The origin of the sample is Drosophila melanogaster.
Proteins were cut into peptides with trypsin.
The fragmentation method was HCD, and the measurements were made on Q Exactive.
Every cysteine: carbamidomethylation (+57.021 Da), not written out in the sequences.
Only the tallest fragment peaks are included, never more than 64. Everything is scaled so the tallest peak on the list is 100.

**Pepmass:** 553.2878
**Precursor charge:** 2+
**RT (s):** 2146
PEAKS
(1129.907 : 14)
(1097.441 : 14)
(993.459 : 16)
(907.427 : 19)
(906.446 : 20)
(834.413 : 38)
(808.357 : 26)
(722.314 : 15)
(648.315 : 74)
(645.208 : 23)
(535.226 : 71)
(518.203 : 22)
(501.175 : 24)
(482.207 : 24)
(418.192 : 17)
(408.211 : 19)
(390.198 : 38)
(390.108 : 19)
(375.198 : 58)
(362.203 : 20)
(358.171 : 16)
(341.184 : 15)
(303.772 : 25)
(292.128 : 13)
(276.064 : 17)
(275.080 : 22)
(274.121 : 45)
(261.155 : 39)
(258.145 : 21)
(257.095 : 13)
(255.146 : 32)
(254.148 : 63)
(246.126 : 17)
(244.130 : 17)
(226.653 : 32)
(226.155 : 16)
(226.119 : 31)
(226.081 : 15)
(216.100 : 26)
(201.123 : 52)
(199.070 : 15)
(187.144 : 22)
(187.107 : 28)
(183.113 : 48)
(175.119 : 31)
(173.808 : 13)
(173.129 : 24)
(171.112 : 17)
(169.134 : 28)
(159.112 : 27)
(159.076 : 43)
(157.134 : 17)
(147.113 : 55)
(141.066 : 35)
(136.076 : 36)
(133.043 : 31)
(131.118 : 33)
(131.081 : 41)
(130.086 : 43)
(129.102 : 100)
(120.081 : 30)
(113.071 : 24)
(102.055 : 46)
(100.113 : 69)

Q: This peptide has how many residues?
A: Its length is 10 residues.

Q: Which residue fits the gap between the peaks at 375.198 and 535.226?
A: The peaks are 160.028 apart, matching cysteine (C) with carbamidomethylation with residue mass 160.031.

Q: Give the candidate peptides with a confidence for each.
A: GTLSVLCNNK
Reliability: high

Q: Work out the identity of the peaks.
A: 147.11 y(1), 261.16 y(2), 375.20 y(3), 535.23 y(4), 648.32 y(5), 834.41 y(7), 159.08 b(2), 129.10 y(1)-H2O, 130.09 y(1)-NH3, 244.13 y(2)-NH3, 358.17 y(3)-NH3, 518.20 y(4)-NH3, 141.07 b(2)-H2O, 254.15 b(3)-H2O, 341.18 b(4)-H2O, 131.08 a(2), 133.04 C(cam) immonium

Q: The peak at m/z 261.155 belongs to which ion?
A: m/z 261.155 is y(2): the last 2 residues (NK), charge 1+.